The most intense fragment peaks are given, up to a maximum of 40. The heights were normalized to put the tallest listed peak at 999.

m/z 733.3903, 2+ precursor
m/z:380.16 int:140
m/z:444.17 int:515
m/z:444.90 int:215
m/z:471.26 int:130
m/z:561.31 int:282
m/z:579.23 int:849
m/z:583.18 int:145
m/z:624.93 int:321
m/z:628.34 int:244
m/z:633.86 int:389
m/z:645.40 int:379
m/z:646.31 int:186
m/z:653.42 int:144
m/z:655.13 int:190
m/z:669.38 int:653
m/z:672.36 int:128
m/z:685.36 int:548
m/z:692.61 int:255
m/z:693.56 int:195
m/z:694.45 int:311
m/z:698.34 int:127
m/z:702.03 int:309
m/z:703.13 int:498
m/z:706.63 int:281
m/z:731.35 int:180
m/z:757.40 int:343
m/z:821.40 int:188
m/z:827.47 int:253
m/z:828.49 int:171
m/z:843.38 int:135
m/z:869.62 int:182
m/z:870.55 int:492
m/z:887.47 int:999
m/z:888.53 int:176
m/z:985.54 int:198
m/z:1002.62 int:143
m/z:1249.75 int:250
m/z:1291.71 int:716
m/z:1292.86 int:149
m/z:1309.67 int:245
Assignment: KATYDIEVNTRR
Confidence: almost certain, 99%
Elemental formula: C62H104N20O21 | Calculated monoisotopic mass: 1464.7685 Da | Matched intensity: 53% | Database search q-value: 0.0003 | Precursor neutral mass: 1464.766 Da | Stretches of unproven order: V8-R11
Annotation:
887.47,y7
579.23,b5
1291.71,b11
669.38,y11++
444.17,y7++
633.86,y10++
645.40,y5
561.31,b5-H2O
692.61,b6
628.34,y5-NH3
985.54,y8-NH3
821.40,b7
646.31,y5 13C
888.53,y7 13C
1292.86,b11 13C
583.18,y9++
1002.62,y8

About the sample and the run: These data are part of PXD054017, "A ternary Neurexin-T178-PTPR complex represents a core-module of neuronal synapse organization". Species in the dataset: Mus musculus and Rattus norvegicus. Recorded for this sample: material: brain membrane fraction; treatment: affinity purification with anti-TAFA2; method: Orbitrap Elite, CID top10. The protein sample was treated with trypsin for digestion. Precursor fragmentation: CID. Fragment tolerance: 0.5 m/z.